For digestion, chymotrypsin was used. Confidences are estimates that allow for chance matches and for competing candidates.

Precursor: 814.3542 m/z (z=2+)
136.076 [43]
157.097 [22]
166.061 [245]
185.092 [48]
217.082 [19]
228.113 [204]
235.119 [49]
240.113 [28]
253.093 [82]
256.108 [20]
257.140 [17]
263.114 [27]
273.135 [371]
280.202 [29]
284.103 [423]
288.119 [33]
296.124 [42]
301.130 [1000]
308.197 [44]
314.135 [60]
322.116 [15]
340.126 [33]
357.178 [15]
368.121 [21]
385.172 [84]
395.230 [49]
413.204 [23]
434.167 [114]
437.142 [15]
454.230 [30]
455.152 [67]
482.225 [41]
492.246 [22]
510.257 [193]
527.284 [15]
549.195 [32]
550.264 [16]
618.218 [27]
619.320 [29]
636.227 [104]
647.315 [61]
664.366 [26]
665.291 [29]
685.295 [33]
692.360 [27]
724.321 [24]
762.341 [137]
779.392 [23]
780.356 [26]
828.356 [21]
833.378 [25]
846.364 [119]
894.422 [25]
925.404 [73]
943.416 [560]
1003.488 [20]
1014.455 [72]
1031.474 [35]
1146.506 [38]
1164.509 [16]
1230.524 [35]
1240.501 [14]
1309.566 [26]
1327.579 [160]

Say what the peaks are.
434.167: y3
549.195: y4
636.227: y5
846.364: y7
943.416: y8
1014.455: y9
1230.524: y11
1327.579: y12
301.130: b2
685.295: b6
618.218: y5-H2O
828.356: y7-H2O
925.404: y8-H2O
1309.566: y12-H2O
273.135: a2
157.097: internal-PS-CO
185.092: internal-PS
217.082: internal-SE
235.119: internal-HP
253.093: internal-DH
288.119: internal-SEA
296.124: internal-PSE-H2O
308.197: internal-PPI
314.135: internal-PSE
322.116: internal-SDH-H2O
340.126: internal-SDH
368.121: internal-DHD
385.172: internal-PSEA
395.230: internal-PPIS
413.204: internal-PISD
455.152: internal-SDHD
482.225: internal-PSEAP
510.257: internal-PPISD
550.264: internal-PISDH
647.315: internal-PPISDH
665.291: internal-PISDHD
136.076: Imm-Y

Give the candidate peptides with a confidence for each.
YHPSEAPPISDHDY [99%]

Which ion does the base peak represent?
That's b2 at m/z 301.130, in other words the first 2 residues (YH), charge 1+.

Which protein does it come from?
C3H1-type domain-containing protein (CELE_Y53G8AR.9, Q9N3F7), residues 76 to 89.